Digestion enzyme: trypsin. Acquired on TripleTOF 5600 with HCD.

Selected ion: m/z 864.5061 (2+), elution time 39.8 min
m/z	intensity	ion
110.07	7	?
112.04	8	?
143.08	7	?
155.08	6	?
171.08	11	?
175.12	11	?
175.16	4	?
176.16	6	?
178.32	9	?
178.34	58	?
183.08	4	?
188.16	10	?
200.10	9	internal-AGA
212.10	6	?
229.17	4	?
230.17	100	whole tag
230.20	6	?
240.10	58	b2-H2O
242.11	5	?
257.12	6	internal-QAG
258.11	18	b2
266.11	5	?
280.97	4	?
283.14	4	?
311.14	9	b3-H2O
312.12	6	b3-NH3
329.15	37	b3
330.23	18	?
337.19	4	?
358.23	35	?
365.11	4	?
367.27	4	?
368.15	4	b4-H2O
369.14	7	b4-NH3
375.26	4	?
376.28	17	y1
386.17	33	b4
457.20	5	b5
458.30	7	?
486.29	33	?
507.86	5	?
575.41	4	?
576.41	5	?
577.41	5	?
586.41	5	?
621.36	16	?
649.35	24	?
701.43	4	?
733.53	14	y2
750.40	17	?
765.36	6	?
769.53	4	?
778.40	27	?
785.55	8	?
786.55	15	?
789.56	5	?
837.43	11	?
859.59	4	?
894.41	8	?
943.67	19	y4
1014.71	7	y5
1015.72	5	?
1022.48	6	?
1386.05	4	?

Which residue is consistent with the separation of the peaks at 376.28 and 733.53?
The step is 357.25; lysine (K) with a TMT 6/10/11-plex tag has residue mass 357.26 and matches it.

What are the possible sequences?
(+42.01)-SQAGAQEAPIK(+229.16)K(+229.16), 99%

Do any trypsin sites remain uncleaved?
1, after K11.

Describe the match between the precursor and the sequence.
Since the calculated m/z is 864.5064, the error works out to -0.4 ppm.

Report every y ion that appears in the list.
y1, y2, y4 and y5.

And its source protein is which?
Musculoskeletal embryonic nuclear protein 1 (MUSTN1, Q8IVN3), residues 2 to 13.